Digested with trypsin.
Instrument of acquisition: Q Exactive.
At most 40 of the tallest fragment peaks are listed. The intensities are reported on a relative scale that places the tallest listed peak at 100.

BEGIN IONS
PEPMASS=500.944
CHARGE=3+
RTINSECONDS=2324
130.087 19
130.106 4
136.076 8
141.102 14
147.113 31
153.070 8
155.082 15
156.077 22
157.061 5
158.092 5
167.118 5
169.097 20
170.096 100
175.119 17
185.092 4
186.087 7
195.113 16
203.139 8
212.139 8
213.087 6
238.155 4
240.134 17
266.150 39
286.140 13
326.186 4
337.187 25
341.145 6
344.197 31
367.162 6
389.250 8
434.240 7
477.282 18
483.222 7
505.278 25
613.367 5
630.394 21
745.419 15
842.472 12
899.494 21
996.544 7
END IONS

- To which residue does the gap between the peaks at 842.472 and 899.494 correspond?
  A residue mass of 57.021, that of glycine (G), matches the observed gap of 57.022.

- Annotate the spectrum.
  a2 = 141.102 | y1-NH3 = 158.092 | b2 = 169.097 | y1 = 175.119 | a3 = 212.139 | b3 = 240.134 | int APP = 266.150 | b4 = 337.187 | int PDQ = 341.145 | int PGPD = 367.162 | y3 = 389.250 | b5 = 434.240 | a6 = 477.282 | b6 = 505.278 | y5-NH3 = 613.367 | y5 = 630.394 | y6 = 745.419 | y7 = 842.472 | y8 = 899.494 | y9 = 996.544

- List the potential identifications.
  PAAPPAPGPDQLTLR
Confidence: 0.99